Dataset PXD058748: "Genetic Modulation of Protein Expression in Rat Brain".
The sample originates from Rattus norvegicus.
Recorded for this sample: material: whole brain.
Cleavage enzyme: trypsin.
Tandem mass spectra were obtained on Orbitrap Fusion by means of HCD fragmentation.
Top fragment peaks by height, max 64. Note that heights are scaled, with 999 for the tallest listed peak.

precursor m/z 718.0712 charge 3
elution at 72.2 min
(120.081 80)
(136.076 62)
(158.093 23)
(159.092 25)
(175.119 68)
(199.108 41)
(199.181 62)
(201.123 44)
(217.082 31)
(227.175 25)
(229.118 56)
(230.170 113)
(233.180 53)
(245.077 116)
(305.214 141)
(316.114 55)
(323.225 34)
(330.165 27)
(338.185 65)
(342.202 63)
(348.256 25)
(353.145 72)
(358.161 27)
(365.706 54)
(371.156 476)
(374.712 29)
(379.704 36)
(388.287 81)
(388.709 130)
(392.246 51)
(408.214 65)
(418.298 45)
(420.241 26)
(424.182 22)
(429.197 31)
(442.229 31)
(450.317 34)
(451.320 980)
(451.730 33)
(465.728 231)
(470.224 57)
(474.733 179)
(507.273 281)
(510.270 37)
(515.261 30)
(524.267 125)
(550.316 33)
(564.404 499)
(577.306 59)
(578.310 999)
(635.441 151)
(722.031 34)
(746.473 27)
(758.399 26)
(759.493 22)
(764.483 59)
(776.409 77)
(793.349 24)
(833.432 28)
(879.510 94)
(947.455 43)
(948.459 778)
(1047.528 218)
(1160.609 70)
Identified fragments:
199.108,int PT
199.181,int LL-CO
201.123,int LD-CO
217.082,int DE-CO
227.175,int LL
229.118,int LD
245.077,int DE
305.214,tag ion
316.114,int DEA
342.202,int LLD
358.161,int LDE
371.156,int PTGD
392.246,b1
429.197,int LDEA
451.320,y1
470.224,int PTGDV
507.273,b2
550.316,a3
564.404,y2
578.310,b3
635.441,y3
746.473,y4-H2O
758.399,b5-H2O
764.483,y4
776.409,b5
833.432,b6
879.510,y5
948.459,b7
1047.528,b8
1160.609,b9
Putative IDs:
1. [TMTpro]-SDAPTGDVLLDEALK[TMTpro] - confident, 99%
Mods: a TMTpro tag on the N-terminus and a TMTpro tag on K15; Theoretical neutral mass: 2151.1920 Da; Mass error: -0.1 ppm; Intensity explained: 73%; Backbone bonds with an ion: 13 of 14; Protein match: Golgi phosphoprotein 3 (Golph3, Q9ERE4); Organism: Rattus norvegicus; Measured neutral mass: 2151.192 Da